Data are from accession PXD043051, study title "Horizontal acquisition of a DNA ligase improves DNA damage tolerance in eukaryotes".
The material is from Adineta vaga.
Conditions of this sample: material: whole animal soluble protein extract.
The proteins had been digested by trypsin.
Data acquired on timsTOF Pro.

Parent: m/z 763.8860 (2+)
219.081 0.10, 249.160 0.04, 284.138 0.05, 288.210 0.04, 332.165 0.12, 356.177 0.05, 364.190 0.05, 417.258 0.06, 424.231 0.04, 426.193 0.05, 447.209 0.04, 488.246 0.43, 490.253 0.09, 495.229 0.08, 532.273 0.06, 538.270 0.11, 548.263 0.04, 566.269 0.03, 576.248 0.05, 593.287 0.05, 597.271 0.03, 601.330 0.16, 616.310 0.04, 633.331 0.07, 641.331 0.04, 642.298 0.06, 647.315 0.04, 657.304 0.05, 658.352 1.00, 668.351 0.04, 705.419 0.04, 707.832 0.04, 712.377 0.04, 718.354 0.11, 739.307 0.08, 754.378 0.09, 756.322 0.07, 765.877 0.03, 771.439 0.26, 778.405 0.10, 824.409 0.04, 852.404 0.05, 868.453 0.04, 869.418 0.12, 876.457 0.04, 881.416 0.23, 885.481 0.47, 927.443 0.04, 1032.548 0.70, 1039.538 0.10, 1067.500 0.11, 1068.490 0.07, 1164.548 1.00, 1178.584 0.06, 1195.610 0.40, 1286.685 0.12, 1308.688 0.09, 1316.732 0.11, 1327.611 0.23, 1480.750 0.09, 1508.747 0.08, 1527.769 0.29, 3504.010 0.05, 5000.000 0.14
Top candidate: SMIYFNIGLPTDR
Posterior probability: 65%
Next best: SMIYFNIGIPTDR [35%]
Neutral mass: 1525.757 Da
Fragment ions, assuming the first:
b2 219.081
b3 332.165
y4 488.246
b4 495.229
int. IYFN 538.270
y5 601.330
y6-NH3 641.331
b5 642.298
y6 658.352
b6-NH3 739.307
y7 771.439
b7-NH3 852.404
y8-NH3 868.453
b7 869.418
y8 885.481
y9 1032.548
b9 1039.538
y10-NH3 1178.584
y10 1195.610
y11 1308.688